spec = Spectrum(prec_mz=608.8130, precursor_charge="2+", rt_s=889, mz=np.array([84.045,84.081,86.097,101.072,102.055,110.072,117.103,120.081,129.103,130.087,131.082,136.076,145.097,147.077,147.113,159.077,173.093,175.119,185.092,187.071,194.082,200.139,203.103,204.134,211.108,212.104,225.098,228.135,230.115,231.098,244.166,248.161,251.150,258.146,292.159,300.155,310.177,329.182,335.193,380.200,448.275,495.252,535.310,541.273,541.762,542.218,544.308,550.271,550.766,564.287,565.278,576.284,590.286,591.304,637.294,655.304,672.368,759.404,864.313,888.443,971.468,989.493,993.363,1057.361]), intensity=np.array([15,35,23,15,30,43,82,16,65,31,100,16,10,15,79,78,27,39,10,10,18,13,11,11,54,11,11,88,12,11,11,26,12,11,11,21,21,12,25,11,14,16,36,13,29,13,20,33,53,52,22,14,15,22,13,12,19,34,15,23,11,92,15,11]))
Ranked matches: {"VQTESHSLSTK": "99%"}
Modified residues: none; Elemental formula: C50H85N15O20; Monoisotopic mass: 1215.6095 Da; Intensity explained: 54%; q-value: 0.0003; Protein's organism: Caenorhabditis elegans; Neutral mass: 1215.611 Da; Stretches of unproven order: V1-Q2
Identified fragments:
ion	m/z
imm. E-18	84.045
imm. K-17	84.081
imm. L/I	86.097
imm. Q	101.072
imm. E	102.055
imm. H	110.072
y1-18	129.103
y1-17	130.087
y1	147.113
a2	200.139
TE-28 internal	203.103
b2-17	211.108
QT-18 internal	212.104
SH internal	225.098
b2	228.135
QT internal	230.115
TE internal	231.098
y2	248.161
b3	329.182
y3	335.193
y7^2	380.200
y4	448.275
y9^2	495.252
y5	535.310
y10-18^2	550.271
y10-17^2	550.766
y6	672.368
y7	759.404
y8	888.443
y9	989.493

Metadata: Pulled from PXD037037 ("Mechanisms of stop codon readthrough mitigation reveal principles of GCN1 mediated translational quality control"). The study covers Caenorhabditis elegans and Homo sapiens. The enzyme used for digestion was trypsin. Fragmentation by HCD; spectra measured on Q Exactive HF.